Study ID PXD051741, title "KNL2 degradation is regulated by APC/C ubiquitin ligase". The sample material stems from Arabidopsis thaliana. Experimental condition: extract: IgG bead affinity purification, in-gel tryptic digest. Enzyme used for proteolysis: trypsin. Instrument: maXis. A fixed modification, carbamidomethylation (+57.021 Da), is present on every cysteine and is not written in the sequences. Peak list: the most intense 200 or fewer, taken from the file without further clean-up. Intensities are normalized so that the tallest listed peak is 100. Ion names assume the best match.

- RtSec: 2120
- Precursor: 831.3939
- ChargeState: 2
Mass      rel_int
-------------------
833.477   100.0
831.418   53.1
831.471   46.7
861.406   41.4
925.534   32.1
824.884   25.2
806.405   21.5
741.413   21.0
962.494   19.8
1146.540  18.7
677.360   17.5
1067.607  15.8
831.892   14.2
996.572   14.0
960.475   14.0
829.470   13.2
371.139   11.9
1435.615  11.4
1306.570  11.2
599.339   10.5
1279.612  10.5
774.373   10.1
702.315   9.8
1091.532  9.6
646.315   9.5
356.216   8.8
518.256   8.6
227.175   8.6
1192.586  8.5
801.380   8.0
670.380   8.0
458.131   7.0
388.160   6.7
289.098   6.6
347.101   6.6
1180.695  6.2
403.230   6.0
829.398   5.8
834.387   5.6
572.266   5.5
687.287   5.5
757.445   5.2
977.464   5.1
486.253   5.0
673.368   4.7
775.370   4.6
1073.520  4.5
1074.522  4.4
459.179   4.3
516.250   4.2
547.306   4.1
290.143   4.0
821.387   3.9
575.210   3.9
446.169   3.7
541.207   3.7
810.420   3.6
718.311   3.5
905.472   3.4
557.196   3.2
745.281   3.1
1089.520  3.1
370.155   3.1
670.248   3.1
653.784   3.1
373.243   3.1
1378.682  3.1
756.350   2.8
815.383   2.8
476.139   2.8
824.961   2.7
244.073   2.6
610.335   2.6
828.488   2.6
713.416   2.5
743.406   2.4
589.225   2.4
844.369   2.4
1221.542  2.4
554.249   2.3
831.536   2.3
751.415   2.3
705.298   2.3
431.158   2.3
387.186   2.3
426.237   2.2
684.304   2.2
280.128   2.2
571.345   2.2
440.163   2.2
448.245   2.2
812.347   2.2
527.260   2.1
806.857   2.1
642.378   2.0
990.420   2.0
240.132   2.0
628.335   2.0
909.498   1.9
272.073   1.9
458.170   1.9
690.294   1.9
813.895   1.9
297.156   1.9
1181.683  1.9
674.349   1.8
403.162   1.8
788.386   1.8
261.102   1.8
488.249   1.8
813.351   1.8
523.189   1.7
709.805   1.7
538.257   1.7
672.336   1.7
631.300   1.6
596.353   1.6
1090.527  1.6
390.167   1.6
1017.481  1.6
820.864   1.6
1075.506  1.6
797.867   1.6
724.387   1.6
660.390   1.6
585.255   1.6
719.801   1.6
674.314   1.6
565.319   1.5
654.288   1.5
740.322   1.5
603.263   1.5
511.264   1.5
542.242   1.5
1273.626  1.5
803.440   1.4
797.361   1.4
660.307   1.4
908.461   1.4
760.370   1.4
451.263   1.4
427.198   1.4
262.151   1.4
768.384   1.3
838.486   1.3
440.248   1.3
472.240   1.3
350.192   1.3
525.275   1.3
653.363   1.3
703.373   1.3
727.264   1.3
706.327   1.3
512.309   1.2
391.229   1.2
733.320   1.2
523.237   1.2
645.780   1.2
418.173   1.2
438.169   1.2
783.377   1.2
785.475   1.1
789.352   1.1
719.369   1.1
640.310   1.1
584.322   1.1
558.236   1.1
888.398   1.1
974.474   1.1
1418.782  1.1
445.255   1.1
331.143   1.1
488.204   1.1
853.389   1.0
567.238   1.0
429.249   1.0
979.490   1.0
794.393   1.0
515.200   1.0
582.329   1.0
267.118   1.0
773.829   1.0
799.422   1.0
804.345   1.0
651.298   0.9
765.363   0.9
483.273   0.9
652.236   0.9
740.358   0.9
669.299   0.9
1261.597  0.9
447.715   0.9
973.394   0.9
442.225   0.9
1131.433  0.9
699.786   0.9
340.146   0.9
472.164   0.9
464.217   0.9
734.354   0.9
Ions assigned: 227.175 = b2, 290.143 = y2, 347.101 = internal ECG, 356.216 = b3, 403.162 = internal LEC, 403.230 = y3, 446.169 = internal CGEV, 488.249 = a4, 516.250 = b4, 518.256 = y4, 646.315 = y5, 653.784 = y11²⁺, 654.288 = y11²⁺ iso1, 674.314 = a6, 684.304 = b6-H2O, 702.315 = b6, 709.805 = y12-NH3²⁺, 718.311 = y12²⁺, 774.373 = y6, 775.370 = y6 iso1, 783.377 = b7-H2O, 801.380 = b7, 844.369 = y7-NH3, 861.406 = y7, 960.475 = y8, 1089.520 = y9, 1090.527 = y9 iso1, 1146.540 = y10, 1306.570 = y11, 1435.615 = y12
Assignment: LLECGEVSQQDIDR
Assignment confidence: near certain, 99%
Mods: only the fixed ones
Theoretical neutral mass: 1660.7726 Da
Precursor error: +0.4 ppm
Bonds covered: 11 of 13
Order not shown by the fragments: D13-R14